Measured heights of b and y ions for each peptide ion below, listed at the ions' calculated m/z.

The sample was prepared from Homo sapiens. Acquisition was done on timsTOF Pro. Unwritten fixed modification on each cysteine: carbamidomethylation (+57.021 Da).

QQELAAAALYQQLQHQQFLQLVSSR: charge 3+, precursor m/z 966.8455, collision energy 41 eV
499.251 63 b4
570.288 64 b5
641.325 7 b6
671.865 75 y11(2+)
712.362 21 b7
783.400 46 b8
911.466 47 b16(2+)
949.547 40 y8
1002.026 65 y16(2+)
1058.568 40 y17(2+)
1094.087 100 y18(2+)
1129.606 66 y19(2+)
1165.124 51 y20(2+)
1200.643 73 y21(2+)
1257.185 73 y22(2+)
1321.706 7 y23(2+)

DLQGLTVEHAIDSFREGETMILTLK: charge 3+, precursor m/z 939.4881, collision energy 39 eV
357.177 60 b3
414.198 75 b4
474.329 72 y4
527.282 37 b5
587.413 32 y5
628.330 81 b6
762.908 90 y13(2+)
820.422 32 y14(2+)
981.012 20 y17(2+)
993.500 19 b9
1045.533 67 y18(2+)
1145.591 100 y20(2+)
1228.610 55 b22(2+)
1230.644 89 y22(2+)

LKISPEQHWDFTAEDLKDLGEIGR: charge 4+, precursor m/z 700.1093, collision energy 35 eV
242.186 64 b2
270.181 50 b5(2+)
345.224 29 y3
355.270 27 b3
442.302 25 b4
444.251 53 y8(2+)
474.267 31 y4
500.793 8 y9(2+)
531.289 80 y5
644.373 52 y6
708.870 48 y13(2+)
759.400 100 y7
782.404 55 y14(2+)
839.918 58 y15(2+)
887.495 10 y8
899.426 18 b15(2+)
932.957 28 y16(2+)
933.515 18 b8
1000.579 28 y9
1065.516 43 y18(2+)
1115.605 26 y10
1119.595 20 b9
1178.564 45 y20(2+)
1222.080 20 y21(2+)
1244.648 15 y11
1315.685 18 y12
1678.828 17 y15

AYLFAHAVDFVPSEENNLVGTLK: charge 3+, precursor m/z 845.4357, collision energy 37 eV
418.266 13 y4
617.816 23 b11(2+)
630.419 21 y6
650.841 100 y12(2+)
703.356 13 b6
744.461 5 y7
774.380 21 b14(2+)
774.393 25 b7
858.504 13 y8
873.462 20 b8
987.547 16 y9
988.489 15 b9
1116.589 11 y10
1135.557 18 b10
1203.622 16 y11
1234.625 8 b11
1300.674 7 y12

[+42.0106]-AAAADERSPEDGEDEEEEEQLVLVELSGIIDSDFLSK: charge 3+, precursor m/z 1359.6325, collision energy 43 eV
696.356 54 y6
811.383 70 y7
924.467 91 y8
1094.573 30 y10
1171.973 30 b21(2+)
1221.507 56 b22(2+)
1278.049 23 b23(2+)
1327.583 45 b24(2+)
1368.671 100 y24(2+)
1423.731 21 y13
1492.162 39 b27(2+)

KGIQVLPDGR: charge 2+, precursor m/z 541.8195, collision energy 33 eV
444.220 55 y4
526.335 61 b5
557.304 72 y5
639.419 90 b6
656.373 100 y6
784.431 52 y7
851.499 39 b8
897.515 55 y8
954.537 70 y9

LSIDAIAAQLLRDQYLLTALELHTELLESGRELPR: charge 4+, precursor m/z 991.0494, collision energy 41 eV
429.234 68 b4
500.271 67 b5
613.356 44 b6
754.925 36 b14(2+)
755.430 62 b8
768.910 81 y13(2+)
814.453 27 y7
825.452 74 y14(2+)
836.457 28 b15(2+)
889.973 55 y15(2+)
946.515 100 y16(2+)
982.034 38 y17(2+)
1000.065 75 b18(2+)
1032.558 44 y18(2+)
1089.100 58 y19(2+)
1109.656 34 b11
1145.642 33 y20(2+)
1227.174 45 y21(2+)

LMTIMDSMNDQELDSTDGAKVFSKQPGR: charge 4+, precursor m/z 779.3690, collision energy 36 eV
587.838 70 y11(2+)
590.304 65 b5
695.875 100 y13(2+)
739.392 64 y14(2+)
796.905 42 y15(2+)
819.447 20 y7
853.447 90 y16(2+)
917.968 17 y17(2+)
981.998 70 y18(2+)
1039.511 8 y19(2+)
1096.533 62 y20(2+)

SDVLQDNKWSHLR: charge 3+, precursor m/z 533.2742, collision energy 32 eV
302.135 71 b3
425.262 58 y3
512.294 100 y4
528.273 100 y8(2+)
592.302 62 y9(2+)
648.844 86 y10(2+)
698.373 58 y5
698.378 58 y11(2+)
755.892 93 y12(2+)
826.468 81 y6
940.511 59 y7
1055.538 94 y8

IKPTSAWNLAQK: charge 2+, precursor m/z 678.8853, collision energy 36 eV
346.208 71 y3
573.336 56 y5
759.415 80 y6
830.452 100 y7
917.484 79 y8
1018.532 59 y9
1115.584 56 y10
1210.658 89 b11

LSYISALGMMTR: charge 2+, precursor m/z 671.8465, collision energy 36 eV
364.187 33 b3
407.207 41 y3
538.248 31 y4
564.303 49 b5
595.269 35 y5
635.340 18 b6
708.353 56 y6
748.424 11 b7
779.390 54 y7
866.422 100 y8
979.506 25 y9
1142.570 9 y10
1229.602 4 y11

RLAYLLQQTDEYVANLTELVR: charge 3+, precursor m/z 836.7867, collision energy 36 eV
341.230 33 b3
365.734 65 b6(2+)
387.271 28 y3
493.793 58 b8(2+)
504.293 56 b4
516.314 81 y4
544.317 81 b9(2+)
589.332 60 y10(2+)
601.830 69 b10(2+)
617.362 78 y5
617.377 57 b5
666.351 67 b11(2+)
730.446 53 y6
730.461 6 b6
747.883 47 b12(2+)
797.417 100 b13(2+)
825.920 59 y14(2+)
832.936 38 b14(2+)
844.489 76 y7
858.520 33 b7
889.950 55 y15(2+)
889.957 98 b15(2+)
915.526 90 y8
946.492 69 y16(2+)
946.499 66 b16(2+)
986.578 21 b8
1014.594 51 y9
1087.626 6 b9
1177.658 52 y10
1202.653 17 b10
1306.700 30 y11
1331.695 35 b11
1494.759 24 b12
1522.775 42 y13